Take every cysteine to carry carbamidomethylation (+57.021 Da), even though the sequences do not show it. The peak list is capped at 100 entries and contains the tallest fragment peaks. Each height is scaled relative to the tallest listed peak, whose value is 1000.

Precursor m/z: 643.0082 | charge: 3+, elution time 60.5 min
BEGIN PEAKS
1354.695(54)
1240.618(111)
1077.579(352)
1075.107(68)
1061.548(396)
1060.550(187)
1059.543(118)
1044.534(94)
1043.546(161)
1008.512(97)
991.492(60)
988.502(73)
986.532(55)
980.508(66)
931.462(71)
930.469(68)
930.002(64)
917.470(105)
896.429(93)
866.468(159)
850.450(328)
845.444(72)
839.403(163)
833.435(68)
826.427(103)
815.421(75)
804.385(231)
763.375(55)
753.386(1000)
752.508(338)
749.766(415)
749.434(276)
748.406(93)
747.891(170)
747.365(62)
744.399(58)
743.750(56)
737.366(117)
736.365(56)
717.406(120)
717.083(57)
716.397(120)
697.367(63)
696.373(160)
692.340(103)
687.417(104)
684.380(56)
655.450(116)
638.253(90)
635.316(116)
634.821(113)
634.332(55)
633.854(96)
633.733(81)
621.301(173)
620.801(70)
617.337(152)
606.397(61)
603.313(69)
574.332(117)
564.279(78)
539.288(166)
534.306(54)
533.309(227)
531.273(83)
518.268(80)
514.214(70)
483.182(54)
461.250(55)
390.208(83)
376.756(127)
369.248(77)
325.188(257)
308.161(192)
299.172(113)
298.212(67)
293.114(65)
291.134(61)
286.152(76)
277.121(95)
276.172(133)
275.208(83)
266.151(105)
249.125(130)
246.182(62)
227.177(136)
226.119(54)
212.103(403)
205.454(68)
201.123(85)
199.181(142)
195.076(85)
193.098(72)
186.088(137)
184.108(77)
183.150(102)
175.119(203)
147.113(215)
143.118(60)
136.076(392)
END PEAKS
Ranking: {"FKGQILM[Dioxidation]PNIGYGSNKK": 0.90}
Modifications: dioxidation on M7; Monoisotopic mass: 1926.0033 Da; Precursor mass error: -0.3 ppm; Bonds covered: 12 of 16; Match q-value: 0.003; Observed mass: 1926.003 Da; Order not fixed by the main ion series: F1-K2, G3-Q4, G13-N15
Annotated peaks:
  136.076 imm Y
  147.113 y1
  275.208 y2
  276.172 b2
  299.172 int GQI
  325.188 int PNI
  390.208 int ILM[Dioxidation]
  461.250 b4
  518.268 int QILM[Dioxidation]
  531.273 b9²⁺
  533.309 y5
  539.288 y10²⁺
  574.332 b5
  620.801 y11²⁺
  687.417 b6
  696.373 y6
  736.365 y7-NH3
  753.386 y7
  826.427 y15²⁺
  833.435 b7-NH3
  850.450 b7
  866.468 y8
  930.469 b8-NH3
  980.508 y9
  1043.546 b9-H2O
  1044.534 b9-NH3
  1059.543 y10-H2O
  1060.550 y10-NH3
  1061.548 b9
  1077.579 y10
  1240.618 y11

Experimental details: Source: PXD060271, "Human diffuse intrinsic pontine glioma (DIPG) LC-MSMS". Sample from Homo sapiens. Conditions of this sample: material: cells; extract: anti-Flag immunoprecipitation. The protease used was trypsin. Setup: Q Exactive HF, HCD.